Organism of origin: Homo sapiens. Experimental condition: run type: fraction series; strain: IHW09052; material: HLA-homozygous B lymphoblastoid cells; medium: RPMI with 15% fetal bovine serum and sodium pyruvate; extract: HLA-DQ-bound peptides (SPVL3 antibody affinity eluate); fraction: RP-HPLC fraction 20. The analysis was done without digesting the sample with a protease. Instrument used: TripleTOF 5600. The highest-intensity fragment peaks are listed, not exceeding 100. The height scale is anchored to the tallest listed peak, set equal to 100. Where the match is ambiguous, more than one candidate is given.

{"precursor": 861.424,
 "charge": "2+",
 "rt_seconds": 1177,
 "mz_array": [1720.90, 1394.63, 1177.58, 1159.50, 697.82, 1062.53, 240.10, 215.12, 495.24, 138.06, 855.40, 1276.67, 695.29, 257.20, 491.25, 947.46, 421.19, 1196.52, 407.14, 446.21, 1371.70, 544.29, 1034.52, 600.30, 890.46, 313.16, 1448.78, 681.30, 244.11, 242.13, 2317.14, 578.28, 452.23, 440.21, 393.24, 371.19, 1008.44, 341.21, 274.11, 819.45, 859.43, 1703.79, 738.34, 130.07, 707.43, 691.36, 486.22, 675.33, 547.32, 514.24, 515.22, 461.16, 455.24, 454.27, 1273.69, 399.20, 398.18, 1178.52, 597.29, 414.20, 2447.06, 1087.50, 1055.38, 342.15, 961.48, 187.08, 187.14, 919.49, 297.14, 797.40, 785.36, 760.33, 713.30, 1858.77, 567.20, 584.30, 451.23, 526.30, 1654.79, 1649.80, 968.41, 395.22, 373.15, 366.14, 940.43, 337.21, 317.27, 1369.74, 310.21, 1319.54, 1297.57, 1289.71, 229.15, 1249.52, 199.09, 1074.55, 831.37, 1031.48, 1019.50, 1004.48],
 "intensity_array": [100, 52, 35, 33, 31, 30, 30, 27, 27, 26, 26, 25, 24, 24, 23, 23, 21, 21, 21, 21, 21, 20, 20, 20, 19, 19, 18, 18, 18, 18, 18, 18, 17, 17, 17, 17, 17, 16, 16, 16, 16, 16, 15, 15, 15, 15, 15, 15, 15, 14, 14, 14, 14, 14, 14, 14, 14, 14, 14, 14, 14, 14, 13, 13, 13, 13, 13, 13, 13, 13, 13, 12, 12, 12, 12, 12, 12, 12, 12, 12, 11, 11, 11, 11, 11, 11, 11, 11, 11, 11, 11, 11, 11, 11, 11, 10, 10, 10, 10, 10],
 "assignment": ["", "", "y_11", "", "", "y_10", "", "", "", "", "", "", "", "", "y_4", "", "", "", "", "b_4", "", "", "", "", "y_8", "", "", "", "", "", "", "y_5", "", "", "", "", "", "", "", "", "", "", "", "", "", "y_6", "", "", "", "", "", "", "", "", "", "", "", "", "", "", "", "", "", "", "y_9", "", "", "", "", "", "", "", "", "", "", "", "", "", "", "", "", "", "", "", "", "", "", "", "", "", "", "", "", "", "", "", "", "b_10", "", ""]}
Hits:
- SWTAVDTAAQISEQKS [90%]
PTMs: none; Elemental formula: C73H116N20O28; Theoretical neutral mass: 1720.8268 Da; Backbone bonds with an ion: 8 of 15; Source protein: HLA class I histocompatibility antigen, alpha chain E (HLA-E, P13747); Protein positions: 153-168; Species: Homo sapiens; Residues whose order the peaks leave open: S1-A4, A9-Q10, E13-S16